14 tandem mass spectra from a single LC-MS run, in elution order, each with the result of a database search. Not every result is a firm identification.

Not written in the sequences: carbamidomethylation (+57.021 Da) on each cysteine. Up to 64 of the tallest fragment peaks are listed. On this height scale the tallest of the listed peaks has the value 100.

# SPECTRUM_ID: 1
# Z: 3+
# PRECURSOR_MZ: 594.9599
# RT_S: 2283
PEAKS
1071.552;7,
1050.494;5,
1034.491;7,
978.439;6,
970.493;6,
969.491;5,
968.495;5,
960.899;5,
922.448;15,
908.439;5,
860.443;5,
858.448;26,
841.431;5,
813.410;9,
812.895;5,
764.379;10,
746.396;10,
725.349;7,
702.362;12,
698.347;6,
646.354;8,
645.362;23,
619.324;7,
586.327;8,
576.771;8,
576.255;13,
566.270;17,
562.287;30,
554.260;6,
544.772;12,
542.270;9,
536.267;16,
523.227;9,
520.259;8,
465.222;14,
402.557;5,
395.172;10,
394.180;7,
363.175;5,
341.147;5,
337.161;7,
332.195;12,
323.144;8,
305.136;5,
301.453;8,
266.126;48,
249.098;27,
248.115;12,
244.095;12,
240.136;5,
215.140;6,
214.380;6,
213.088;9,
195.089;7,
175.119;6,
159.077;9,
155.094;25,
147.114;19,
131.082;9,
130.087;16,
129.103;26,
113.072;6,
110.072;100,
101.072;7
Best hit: ASPDQNVSTHTPQSSVK
Probability correct: 90%
Next best: none found
Matched intensity: 36%
Fragment assignments: {"y1": 147.114, "y6": 645.362, "y7": 746.396, "y10": 1071.552, "y10²⁺": 536.267, "y14²⁺": 764.379, "y15²⁺": 812.895, "y15³⁺": 542.270, "b2": 159.077, "y1-H2O": 129.103, "y1-NH3": 130.087, "y13-NH3²⁺": 698.347, "a2": 131.082, "int. PDQ": 341.147, "int. PDQNV": 554.260, "immonium Q": 101.072, "immonium H": 110.072}

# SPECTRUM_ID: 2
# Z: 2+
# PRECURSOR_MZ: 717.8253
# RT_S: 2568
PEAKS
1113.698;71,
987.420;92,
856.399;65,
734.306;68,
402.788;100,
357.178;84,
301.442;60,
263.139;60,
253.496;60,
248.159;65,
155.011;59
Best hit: YVANMHGDESVGR
Probability correct: 90%
Next best: none found
Matched intensity: 28%
Fragment assignments: {"y8": 856.399, "y9": 987.420, "b2": 263.139}

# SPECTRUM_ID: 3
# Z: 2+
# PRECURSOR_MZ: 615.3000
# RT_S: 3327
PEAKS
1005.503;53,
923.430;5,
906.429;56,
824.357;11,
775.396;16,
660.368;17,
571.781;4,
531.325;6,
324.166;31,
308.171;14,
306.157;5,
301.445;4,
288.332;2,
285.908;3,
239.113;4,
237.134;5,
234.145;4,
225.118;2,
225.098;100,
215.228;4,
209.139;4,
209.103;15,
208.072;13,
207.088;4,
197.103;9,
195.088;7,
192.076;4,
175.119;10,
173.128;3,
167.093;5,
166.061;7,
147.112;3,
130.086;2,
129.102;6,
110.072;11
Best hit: SHVMDEATALR
Probability correct: 99%
Next best: none found
Matched intensity: 74%
Fragment assignments: {"y1": 175.119, "y5": 531.325, "y6": 660.368, "y7": 775.396, "y8": 906.429, "y9": 1005.503, "y10²⁺": 571.781, "b2": 225.098, "b3": 324.166, "b2-H2O": 207.088, "b3-H2O": 306.157, "a2": 197.103, "int. HV-CO": 209.139, "int. HV": 237.134, "immonium H": 110.072}

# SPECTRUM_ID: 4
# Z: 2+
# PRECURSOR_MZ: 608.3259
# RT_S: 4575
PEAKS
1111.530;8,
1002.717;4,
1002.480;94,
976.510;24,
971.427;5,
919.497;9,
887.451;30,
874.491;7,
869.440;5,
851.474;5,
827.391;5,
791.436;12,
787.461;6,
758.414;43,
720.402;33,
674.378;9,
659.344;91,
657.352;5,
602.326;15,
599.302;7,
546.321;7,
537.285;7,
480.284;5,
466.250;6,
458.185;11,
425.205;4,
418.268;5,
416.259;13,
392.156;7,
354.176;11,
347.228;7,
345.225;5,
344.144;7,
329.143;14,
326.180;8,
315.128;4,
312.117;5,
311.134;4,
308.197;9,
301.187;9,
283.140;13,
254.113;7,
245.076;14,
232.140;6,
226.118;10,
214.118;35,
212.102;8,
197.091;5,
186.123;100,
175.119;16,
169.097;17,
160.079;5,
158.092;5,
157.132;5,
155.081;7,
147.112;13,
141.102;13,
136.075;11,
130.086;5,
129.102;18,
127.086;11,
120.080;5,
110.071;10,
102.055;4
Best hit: AAPGGAAPTIFSR
Probability correct: 90%
Next best: none found
Matched intensity: 14%
Fragment assignments: {"y1": 175.119, "y6": 720.402, "y7": 791.436, "y9": 919.497, "y10": 976.510, "y11²⁺": 537.285, "b5": 354.176, "y1-NH3": 158.092, "a5": 326.180, "immonium F": 120.080}

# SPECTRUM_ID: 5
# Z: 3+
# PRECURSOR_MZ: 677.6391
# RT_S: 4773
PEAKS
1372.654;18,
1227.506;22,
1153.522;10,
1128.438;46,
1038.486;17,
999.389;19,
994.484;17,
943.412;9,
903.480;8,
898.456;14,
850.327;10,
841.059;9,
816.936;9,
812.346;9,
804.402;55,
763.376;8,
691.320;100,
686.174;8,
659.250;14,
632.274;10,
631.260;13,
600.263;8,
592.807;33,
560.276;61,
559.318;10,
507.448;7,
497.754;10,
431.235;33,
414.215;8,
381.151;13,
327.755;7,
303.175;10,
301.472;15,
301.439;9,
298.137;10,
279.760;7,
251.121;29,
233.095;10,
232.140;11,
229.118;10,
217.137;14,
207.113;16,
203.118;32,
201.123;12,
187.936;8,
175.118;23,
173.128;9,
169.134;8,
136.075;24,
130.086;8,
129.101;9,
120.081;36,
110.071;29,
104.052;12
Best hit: FMNEHPGGEEVLMEQAGR
Probability correct: 99%
Next best: none found
Matched intensity: 56%
Fragment assignments: {"y1": 175.118, "y2": 232.140, "y3": 303.175, "y4": 431.235, "y5": 560.276, "y6": 691.320, "y7": 804.402, "y13": 1372.654, "b9": 999.389, "b10": 1128.438, "b11": 1227.506, "a2": 251.121, "int. EV-CO": 201.123, "int. EV": 229.118, "int. NEH": 381.151, "immonium M": 104.052, "immonium H": 110.071, "immonium F": 120.081}

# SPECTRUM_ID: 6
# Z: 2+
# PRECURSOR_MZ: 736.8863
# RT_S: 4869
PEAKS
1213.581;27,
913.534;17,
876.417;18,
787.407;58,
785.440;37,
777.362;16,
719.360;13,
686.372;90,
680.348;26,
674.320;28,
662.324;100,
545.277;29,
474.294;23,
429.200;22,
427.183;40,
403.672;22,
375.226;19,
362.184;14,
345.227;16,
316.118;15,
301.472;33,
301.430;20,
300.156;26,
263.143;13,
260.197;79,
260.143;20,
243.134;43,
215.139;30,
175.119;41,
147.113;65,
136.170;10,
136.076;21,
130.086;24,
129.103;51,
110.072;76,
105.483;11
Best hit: IEGEMKVPDVDIK
Probability correct: 99%
Next best: none found
Matched intensity: 58%
Fragment assignments: {"y1": 147.113, "y2": 260.197, "y3": 375.226, "y4": 474.294, "y6": 686.372, "y7": 785.440, "y8": 913.534, "y12²⁺": 680.348, "b2": 243.134, "b3": 300.156, "b4": 429.200, "b7": 787.407, "b11": 1213.581, "y1-H2O": 129.103, "y1-NH3": 130.086, "a2": 215.139, "int. MK": 260.143, "int. PDVD": 427.183}

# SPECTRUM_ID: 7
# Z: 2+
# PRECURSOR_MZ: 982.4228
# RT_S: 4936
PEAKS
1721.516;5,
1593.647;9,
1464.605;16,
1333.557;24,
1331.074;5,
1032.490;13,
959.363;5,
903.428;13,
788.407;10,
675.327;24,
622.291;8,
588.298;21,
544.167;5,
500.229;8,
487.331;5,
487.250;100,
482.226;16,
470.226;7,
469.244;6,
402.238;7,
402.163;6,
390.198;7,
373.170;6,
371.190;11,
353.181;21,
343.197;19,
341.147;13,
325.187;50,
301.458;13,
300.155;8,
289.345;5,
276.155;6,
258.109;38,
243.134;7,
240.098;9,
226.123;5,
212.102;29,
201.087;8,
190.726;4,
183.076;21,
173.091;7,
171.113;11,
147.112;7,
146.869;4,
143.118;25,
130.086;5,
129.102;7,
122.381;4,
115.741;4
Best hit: EAGIEMGDEEDLSTPNEK
Probability correct: 99%
Next best: none found
Matched intensity: 80%
Fragment assignments: {"y1": 147.112, "y2": 276.155, "y3": 390.198, "y4": 487.250, "y5": 588.298, "y6": 675.327, "y7": 788.407, "y8": 903.428, "y9": 1032.490, "y12": 1333.557, "y13": 1464.605, "y14": 1593.647, "b2": 201.087, "b3": 258.109, "b4": 371.190, "b5": 500.229, "y1-H2O": 129.102, "y1-NH3": 130.086, "y3-NH3": 373.170, "y4-H2O": 469.244, "y4-NH3": 470.226, "b2-H2O": 183.076, "b3-H2O": 240.098, "b4-H2O": 353.181, "b5-H2O": 482.226, "a2": 173.091, "a4": 343.197, "int. GI-CO": 143.118, "int. GI": 171.113, "int. PN": 212.102, "int. IE": 243.134, "int. GIE": 300.155, "int. PNE": 341.147}

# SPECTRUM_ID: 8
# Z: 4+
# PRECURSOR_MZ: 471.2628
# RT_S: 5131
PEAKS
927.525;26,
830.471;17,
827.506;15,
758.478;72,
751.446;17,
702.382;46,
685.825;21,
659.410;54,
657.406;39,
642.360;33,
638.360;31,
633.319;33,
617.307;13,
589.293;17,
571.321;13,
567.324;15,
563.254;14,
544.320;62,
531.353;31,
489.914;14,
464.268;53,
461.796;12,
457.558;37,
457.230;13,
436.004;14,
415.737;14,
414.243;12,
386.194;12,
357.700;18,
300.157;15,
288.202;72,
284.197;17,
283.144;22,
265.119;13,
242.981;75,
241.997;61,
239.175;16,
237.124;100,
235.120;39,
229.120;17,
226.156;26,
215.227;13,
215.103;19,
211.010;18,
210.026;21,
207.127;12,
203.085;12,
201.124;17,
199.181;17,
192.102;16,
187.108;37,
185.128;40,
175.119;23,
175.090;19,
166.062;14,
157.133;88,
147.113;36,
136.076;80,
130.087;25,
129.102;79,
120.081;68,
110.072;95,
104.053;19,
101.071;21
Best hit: IKGEVDVDVPKLEGDLR
Probability correct: 90%
Next best: none found
Matched intensity: 15%
Fragment assignments: {"y1": 175.119, "y2": 288.202, "y5": 589.293, "y6": 702.382, "y7": 830.471, "y7²⁺": 415.737, "y8": 927.525, "y8²⁺": 464.268, "y10²⁺": 571.321, "b12-H2O²⁺": 638.360}
Probable co-eluting peptide: LGIIGVVNR [z=2] - b3 284.197, y5 544.320, y6 657.406, y8 827.506

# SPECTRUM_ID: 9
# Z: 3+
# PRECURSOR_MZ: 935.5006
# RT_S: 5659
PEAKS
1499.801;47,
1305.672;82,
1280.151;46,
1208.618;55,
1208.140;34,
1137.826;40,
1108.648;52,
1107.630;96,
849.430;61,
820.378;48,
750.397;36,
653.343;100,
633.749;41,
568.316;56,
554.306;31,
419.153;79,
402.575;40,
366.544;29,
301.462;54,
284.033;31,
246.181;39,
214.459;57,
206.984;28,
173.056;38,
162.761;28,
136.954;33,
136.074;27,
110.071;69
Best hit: RKPADLQNLAPGTHPPFITFNNEVK
Probability correct: 60%
Next best: another sequence or form (40%)
Fragment assignments: {"y2": 246.181, "y10": 1208.618, "y11": 1305.672, "y11²⁺": 653.343, "y15²⁺": 849.430, "b5": 568.316, "b10": 1107.630, "b10²⁺": 554.306, "b14": 1499.801, "b14²⁺": 750.397, "b23²⁺": 1280.151, "immonium H": 110.071}

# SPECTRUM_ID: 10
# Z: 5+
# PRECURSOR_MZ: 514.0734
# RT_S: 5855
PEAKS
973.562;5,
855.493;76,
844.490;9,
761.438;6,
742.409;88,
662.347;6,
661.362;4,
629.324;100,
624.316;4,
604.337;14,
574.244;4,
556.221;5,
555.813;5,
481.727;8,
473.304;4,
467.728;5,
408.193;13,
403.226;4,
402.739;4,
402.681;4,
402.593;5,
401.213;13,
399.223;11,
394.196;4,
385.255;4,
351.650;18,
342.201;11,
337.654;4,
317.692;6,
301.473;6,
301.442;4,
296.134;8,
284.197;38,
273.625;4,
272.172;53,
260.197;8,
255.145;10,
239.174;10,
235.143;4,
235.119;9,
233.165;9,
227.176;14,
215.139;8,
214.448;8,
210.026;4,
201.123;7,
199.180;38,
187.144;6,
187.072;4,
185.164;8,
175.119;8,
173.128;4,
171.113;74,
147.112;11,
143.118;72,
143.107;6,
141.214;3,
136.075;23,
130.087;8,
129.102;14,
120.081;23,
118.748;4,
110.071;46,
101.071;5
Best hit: HPDSHQLFIGNLPHEVDKLELK
Probability correct: 90%
Next best: none found
Matched intensity: 20%
Fragment assignments: {"y1": 147.112, "y2": 260.197, "y8": 973.562, "y9²⁺": 555.813, "y10²⁺": 604.337, "y10³⁺": 403.226, "b2": 235.119, "b5": 574.244, "b6²⁺": 351.650, "b7²⁺": 408.193, "b8²⁺": 481.727, "y1-H2O": 129.102, "y1-NH3": 130.087, "b5-H2O": 556.221, "immonium Q": 101.071, "immonium H": 110.071, "immonium F": 120.081}

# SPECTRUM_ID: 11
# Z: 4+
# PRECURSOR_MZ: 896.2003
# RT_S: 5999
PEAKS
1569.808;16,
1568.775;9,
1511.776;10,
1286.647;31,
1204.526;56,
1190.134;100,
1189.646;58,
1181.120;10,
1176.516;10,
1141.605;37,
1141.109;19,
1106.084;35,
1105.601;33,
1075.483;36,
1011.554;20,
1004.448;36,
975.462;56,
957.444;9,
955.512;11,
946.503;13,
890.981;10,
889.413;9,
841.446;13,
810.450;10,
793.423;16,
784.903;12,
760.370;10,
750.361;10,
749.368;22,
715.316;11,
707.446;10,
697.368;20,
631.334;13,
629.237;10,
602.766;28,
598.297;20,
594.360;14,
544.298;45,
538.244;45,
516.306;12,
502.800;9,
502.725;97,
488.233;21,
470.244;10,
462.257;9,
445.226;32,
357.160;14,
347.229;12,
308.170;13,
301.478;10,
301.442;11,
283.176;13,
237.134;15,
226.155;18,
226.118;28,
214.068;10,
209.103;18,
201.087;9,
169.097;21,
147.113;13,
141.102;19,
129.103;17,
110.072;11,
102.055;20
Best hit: AHVHVSEEDAEPAGMLQVLGPKPTLPEGTEDTVK
Probability correct: 99%
Next best: none found
Matched intensity: 80%
Fragment assignments: {"y1": 147.113, "y3": 347.229, "y4": 462.257, "y7": 749.368, "y9": 975.462, "y9²⁺": 488.233, "y12": 1286.647, "y14": 1511.776, "y15²⁺": 784.903, "y16²⁺": 841.446, "y17²⁺": 890.981, "y19²⁺": 1011.554, "y21²⁺": 1105.601, "y22²⁺": 1141.109, "y23²⁺": 1189.646, "y23³⁺": 793.423, "b2": 209.103, "b3": 308.170, "b4": 445.226, "b5": 544.298, "b6": 631.334, "b7": 760.370, "b8": 889.413, "b9": 1004.448, "b9²⁺": 502.725, "b10": 1075.483, "b10²⁺": 538.244, "b11": 1204.526, "b11²⁺": 602.766, "b14²⁺": 715.316, "y1-H2O": 129.103, "y9-H2O": 957.444, "y18-NH3²⁺": 946.503, "y23-NH3²⁺": 1181.120, "a5": 516.306, "int. PA-CO": 141.102, "int. PA": 169.097, "int. AE": 201.087, "int. PAG": 226.118, "int. PK": 226.155, "int. HV": 237.134, "int. GPK": 283.176, "int. PAGM": 357.160, "int. PAGML": 470.244, "int. PAGMLQ": 598.297, "int. PEGTED": 629.237, "immonium E": 102.055, "immonium H": 110.072, "y22²⁺ isotope": 1141.605}

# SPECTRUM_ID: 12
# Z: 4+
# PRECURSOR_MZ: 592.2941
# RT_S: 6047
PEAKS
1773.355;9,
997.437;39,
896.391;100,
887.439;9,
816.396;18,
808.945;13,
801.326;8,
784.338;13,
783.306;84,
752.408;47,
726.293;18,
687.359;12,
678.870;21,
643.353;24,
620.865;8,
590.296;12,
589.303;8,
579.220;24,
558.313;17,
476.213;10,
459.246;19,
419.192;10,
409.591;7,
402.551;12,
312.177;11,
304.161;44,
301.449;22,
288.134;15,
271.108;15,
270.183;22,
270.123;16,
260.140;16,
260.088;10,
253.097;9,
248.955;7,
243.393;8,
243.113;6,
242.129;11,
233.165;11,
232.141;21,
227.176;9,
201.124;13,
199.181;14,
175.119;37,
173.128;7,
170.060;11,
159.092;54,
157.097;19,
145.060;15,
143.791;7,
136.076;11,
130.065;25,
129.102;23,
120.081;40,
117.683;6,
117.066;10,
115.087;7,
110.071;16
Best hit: SGDSLLLLHHGDFSAEEVFHR
Probability correct: 90%
Next best: none found
Matched intensity: 19%
Fragment assignments: {"y1": 175.119, "y2": 312.177, "y3": 459.246, "y4": 558.313, "y5": 687.359, "y6": 816.396, "y7": 887.439, "b2": 145.060, "b3": 260.088, "a2": 117.066, "immonium H": 110.071, "immonium F": 120.081}
Probable co-eluting peptide: WTLGFCDER [z=2] - b2 288.134, y2 304.161, y4 579.220, y6 783.306, y7 896.391, y8 997.437

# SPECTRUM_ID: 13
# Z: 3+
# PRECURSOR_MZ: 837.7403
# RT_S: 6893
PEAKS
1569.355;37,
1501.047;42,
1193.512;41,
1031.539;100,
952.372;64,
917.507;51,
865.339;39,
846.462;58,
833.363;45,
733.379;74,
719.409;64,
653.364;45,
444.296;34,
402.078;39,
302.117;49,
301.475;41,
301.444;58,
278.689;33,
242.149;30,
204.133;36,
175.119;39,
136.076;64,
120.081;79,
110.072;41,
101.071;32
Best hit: RTMMACGGSIQTSVNALSSDVLGR
Probability correct: 90%
Next best: none found
Matched intensity: 49%
Fragment assignments: {"y1": 175.119, "y4": 444.296, "y7": 733.379, "y8": 846.462, "y9": 917.507, "y10": 1031.539, "b8": 865.339, "b9": 952.372, "b11": 1193.512, "b16²⁺": 833.363, "int. IQ": 242.149, "immonium Q": 101.071}

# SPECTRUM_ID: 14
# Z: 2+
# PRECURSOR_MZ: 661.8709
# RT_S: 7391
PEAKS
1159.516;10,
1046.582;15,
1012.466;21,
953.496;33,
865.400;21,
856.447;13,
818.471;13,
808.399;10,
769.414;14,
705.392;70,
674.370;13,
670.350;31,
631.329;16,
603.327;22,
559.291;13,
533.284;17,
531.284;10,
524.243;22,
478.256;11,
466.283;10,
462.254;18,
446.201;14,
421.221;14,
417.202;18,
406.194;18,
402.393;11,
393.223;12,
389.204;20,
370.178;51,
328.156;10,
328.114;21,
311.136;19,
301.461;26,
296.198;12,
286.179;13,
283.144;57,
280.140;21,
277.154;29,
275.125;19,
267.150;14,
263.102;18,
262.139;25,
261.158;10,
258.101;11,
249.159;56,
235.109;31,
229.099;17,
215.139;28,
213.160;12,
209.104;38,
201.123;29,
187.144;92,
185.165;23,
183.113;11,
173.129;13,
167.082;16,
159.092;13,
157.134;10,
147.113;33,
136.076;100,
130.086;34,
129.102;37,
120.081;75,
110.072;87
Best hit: YLEVIPFSNIK
Probability correct: 99%
Next best: none found
Matched intensity: 30%
Fragment assignments: {"y1": 147.113, "y6": 705.392, "y7": 818.471, "y9": 1046.582, "b2": 277.154, "b3": 406.194, "y1-H2O": 129.102, "y1-NH3": 130.086, "a2": 249.159, "int. PFSN": 446.201, "immonium F": 120.081, "immonium Y": 136.076}

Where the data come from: Biological source: Sus scrofa domesticus. Proteins were subjected to digestion with trypsin. Note that the data were acquired on Q Exactive HF with HCD fragmentation.